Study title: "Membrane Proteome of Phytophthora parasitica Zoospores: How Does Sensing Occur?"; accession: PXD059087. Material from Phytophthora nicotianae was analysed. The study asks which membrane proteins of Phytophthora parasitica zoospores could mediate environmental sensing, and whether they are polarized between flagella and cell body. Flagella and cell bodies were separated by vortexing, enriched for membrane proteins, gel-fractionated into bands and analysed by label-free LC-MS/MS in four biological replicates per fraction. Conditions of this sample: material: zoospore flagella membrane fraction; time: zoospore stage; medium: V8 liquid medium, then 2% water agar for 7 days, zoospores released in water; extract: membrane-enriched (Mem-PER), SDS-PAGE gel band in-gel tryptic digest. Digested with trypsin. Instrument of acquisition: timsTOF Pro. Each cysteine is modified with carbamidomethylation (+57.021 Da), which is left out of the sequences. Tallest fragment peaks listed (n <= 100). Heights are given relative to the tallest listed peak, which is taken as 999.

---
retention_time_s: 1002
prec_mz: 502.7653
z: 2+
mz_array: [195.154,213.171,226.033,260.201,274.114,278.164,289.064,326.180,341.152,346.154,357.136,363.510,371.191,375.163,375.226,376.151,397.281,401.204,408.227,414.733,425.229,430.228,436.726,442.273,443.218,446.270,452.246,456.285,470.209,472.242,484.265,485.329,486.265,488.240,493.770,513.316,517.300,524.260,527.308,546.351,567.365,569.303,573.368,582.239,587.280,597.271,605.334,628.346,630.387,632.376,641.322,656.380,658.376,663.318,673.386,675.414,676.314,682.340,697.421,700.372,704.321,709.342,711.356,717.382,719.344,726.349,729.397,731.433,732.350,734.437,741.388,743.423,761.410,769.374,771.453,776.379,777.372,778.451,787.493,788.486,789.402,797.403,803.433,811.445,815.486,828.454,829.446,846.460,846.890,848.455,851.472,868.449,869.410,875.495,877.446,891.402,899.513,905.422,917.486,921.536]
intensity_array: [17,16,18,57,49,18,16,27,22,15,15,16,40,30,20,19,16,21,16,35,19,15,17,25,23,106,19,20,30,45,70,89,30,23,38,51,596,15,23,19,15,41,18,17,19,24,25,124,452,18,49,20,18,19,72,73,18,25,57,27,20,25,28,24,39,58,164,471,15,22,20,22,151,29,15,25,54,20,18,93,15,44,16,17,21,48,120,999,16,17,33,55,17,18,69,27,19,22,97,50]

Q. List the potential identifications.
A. SADTIAADLK (very strong, 99%)

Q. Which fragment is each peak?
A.
260.20  y2
375.23  y3
446.27  y4
517.30  y5
630.39  y6
731.43  y7
846.46  y8
917.49  y9
488.24  b5
828.45  y8-H2O
414.73  y8-H2O++
493.77  prec-H2O++
401.20  internal ADTI

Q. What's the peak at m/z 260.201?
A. For m/z 260.201, the assignment is y2: the last 2 residues (LK), charge 1+.

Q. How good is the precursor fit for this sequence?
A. The theoretical value, m/z 502.7666, yields a relative error of -2.5 ppm.

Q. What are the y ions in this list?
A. y2, y3, y4, y5, y6, y7, y8 and y9.